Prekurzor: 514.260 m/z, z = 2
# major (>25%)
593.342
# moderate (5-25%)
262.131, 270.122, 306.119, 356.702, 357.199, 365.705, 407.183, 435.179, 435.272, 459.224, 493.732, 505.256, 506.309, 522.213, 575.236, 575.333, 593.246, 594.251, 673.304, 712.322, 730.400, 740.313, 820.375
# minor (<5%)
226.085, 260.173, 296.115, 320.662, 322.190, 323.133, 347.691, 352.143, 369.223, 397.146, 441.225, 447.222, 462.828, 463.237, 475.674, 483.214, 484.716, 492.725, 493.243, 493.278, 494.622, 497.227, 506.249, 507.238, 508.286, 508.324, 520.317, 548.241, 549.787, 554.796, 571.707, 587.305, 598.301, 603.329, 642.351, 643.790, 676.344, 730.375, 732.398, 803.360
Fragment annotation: [(270.122, "a2"), (356.702, "y6-H2O++"), (365.705, "y6++"), (407.183, "a3"), (435.179, "b3"), (435.272, "y3"), (505.256, "precursor-H2O++"), (575.236, "b5-H2O"), (575.333, "y5-H2O"), (593.246, "b5"), (593.342, "y5"), (712.322, "a6"), (730.400, "y6"), (740.313, "b6")]
Sequences that fit: {"(pyro)-EWHTGFIR": "30%"}

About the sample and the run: Sampled organism(s): Adineta vaga. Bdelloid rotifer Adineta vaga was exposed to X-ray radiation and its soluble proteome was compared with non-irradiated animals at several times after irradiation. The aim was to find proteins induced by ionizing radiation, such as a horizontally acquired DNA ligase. Sample conditions: material: whole animal soluble protein extract. The peptides result from digestion with trypsin. Acquisition instrument: timsTOF Pro.